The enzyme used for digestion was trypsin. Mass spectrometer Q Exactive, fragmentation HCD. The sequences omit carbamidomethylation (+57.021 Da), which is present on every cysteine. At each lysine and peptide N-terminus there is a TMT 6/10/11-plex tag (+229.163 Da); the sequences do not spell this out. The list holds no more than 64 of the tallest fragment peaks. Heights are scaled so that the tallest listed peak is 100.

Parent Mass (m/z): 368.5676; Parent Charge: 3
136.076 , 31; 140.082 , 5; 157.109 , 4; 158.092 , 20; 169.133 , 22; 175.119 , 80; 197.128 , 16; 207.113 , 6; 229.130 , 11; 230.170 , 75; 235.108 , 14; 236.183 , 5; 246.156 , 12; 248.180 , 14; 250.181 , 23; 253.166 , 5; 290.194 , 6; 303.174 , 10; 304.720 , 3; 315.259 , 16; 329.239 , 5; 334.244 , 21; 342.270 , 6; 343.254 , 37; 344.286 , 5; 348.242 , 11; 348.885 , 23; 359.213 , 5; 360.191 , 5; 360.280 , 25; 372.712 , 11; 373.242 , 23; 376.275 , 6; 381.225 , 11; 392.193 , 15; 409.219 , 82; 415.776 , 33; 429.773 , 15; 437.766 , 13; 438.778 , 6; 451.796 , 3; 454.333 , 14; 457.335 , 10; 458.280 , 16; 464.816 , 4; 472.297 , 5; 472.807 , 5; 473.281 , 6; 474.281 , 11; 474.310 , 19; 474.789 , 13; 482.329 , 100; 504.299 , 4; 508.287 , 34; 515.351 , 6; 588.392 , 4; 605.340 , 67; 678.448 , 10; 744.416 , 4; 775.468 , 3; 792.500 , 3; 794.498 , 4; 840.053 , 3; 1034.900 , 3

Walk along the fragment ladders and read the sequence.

The precursor m/z of 368.5676 at charge 3+ translates to a neutral mass of 1102.681 Da.

y ladder, read from the C-terminal end, beginning with water plus a proton (19.018):
y1 175.119: +156.101 = R
y2 246.156: +71.037 = A
y3 409.219: +163.063 = Y
y4 508.287: +99.068 = V
y5 605.340: +97.053 = P
Whole peptide (MH+) minus the last y ion: 498.35 = a mass that would fit L/I + R, after taking off the terminal +229.16

From these steps alone: <gap 498.35>PVYAR.

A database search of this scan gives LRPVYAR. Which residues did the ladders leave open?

498.35 Da is (+229.16)-LR, whose residues add up to 498.348.
The whole peptide comes to 1102.681 Da, against 1102.681 measured.

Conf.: confident
Ion assignments:
- b2-NH3, 482.329
- y3, 409.219
- y1, 175.119
- tag ion, 230.170
- y5, 605.340
- b1, 343.254
- y4, 508.287
- Y immonium, 136.076
- b2++, 250.181
- internal-PV-CO, 169.133
- y1-NH3, 158.092
- a1, 315.259
- internal-PV, 197.128
- y3-NH3, 392.193
- b5++, 429.773
- internal-YA, 235.108
- y2, 246.156
- y6-NH3++, 372.712
- b4++, 348.242
- y6++, 381.225
- y2-NH3, 229.130
- b4-NH3, 678.448
- y5++, 303.174
- internal-YA-CO, 207.113
- b3-NH3++, 290.194
- internal-PVY, 360.191
- y6-NH3, 744.416
- y1-H2O, 157.109